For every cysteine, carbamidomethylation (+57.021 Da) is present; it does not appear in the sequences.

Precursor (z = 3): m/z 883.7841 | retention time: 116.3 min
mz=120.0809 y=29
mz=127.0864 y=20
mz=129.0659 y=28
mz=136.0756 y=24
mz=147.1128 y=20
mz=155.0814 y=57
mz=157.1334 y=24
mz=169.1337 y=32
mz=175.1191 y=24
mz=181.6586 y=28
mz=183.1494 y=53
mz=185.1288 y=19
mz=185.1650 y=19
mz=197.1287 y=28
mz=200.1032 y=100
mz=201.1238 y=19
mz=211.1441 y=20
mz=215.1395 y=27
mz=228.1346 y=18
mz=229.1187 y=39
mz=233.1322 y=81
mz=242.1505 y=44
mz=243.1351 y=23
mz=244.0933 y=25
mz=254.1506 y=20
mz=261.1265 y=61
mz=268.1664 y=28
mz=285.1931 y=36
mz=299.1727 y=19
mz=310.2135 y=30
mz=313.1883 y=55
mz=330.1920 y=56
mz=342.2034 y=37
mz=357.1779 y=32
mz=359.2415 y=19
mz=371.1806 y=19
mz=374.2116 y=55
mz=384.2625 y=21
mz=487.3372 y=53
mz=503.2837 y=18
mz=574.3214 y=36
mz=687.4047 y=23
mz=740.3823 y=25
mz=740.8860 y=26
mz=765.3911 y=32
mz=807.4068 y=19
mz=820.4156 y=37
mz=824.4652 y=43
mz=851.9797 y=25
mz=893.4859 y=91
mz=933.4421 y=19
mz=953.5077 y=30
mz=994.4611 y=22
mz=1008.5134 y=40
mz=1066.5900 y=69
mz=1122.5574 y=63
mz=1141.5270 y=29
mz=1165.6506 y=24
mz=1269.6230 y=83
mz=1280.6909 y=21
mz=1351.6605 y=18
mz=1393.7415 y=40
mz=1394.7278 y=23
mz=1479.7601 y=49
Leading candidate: GAALVEILQDCPIFNDGSFDALRK
Confidence: strong
Lower-ranked matches: none found
Modifications: only the fixed ones
Elemental formula: C117H185N31O37S
Theoretical neutral mass: 2648.3268 Da
Precursor mass error: +1.4 ppm
Explained intensity: 34%
Bonds covered: 10 of 23
Protein match: 2-oxoglutarate oxidoreductase subunit KorB (korB, O53181)
Residues: 229-252
Protein's organism: Mycobacterium tuberculosis
Precursor neutral mass: 2648.330 Da
Order taken from the database: G1-A2, V5-C11, P12-I13, G17-D20, A21-R23
Assignments: 200.1032 b3, 893.4859 y8, 1269.6230 y11, 1122.5574 y10, 313.1883 b4, 487.3372 y4, 1479.7601 y13, 1008.5134 y9, 342.2034 internal LVE, 285.1931 a4, 357.1779 internal LQD, 120.0809 imm. F, 129.0659 b2, 740.8860 y13^2 iso1, 740.3823 y13^2, 147.1128 y1
Apparently also in the isolation window: M(+15.99)LLNNVLEHLAENLK [z=2] - 261.1265 b2, 374.2116 b3, 503.2837 y4, 574.3214 y5, 687.4047 y6, 824.4652 y7, 953.5077 y8, 1066.5900 y9, 1393.7415 y12

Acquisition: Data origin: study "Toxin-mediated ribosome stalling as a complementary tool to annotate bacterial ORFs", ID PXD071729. The biological material was derived from Mycobacterium tuberculosis H37Rv. Cultures induced with anhydrotetracycline 36 h, labelled with azidohomoalanine 12 h; newly synthesized proteins captured on alkyne click-chemistry resin, on-column trypsin digestion; label-free LC-MS/MS on Orbitrap Eclipse. Enzymatic digestion was performed using trypsin. The peptides were measured on Orbitrap Eclipse.